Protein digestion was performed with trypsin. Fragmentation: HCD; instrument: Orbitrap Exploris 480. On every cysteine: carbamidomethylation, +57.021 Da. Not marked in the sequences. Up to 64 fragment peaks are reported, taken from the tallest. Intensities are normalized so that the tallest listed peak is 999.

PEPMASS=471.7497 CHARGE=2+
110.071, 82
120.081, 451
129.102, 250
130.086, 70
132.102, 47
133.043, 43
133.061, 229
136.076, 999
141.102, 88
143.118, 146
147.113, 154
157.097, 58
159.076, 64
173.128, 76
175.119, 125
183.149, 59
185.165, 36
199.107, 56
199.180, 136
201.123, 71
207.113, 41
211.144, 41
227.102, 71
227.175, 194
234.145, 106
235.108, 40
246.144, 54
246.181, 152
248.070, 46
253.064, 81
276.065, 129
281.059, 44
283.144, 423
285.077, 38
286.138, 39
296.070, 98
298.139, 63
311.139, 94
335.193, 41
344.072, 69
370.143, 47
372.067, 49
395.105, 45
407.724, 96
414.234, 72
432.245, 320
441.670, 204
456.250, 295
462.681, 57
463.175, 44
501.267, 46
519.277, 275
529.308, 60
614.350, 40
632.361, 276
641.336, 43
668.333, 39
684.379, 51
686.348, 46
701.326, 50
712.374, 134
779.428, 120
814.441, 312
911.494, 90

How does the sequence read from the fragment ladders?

The precursor appears at m/z 471.7497 with charge 2+; its neutral mass is 941.485 Da.

Here is the y series, read from the C-terminus and starting from water plus a proton (19.018):
y1 147.113: +128.095 = K
y2 234.145: +87.032 = S
y3 335.193: +101.048 = T
y4 432.245: +97.052 = P
y5 519.277: +87.032 = S
y6 632.361: +113.084 = L/I
y7 779.428: +147.067 = F
Interval from the last y ion to the full peptide (MH+): 163.06 = Y

The matched peptide reads YFISPTSK and has a calculated mass of 941.486 Da. Telling L from I takes more than these masses.

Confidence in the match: 99%
Peak annotations: 147.113 y1; 234.145 y2; 335.193 y3; 432.245 y4; 519.277 y5; 632.361 y6; 779.428 y7; 311.139 b2; 129.102 y1-18; 130.086 y1-17; 414.234 y4-18; 501.267 y5-18; 614.350 y6-18; 283.144 a2; 173.128 internal IS-28; 199.107 internal PT; 201.123 internal IS; 286.138 internal SPT; 120.081 immonium F; 136.076 immonium Y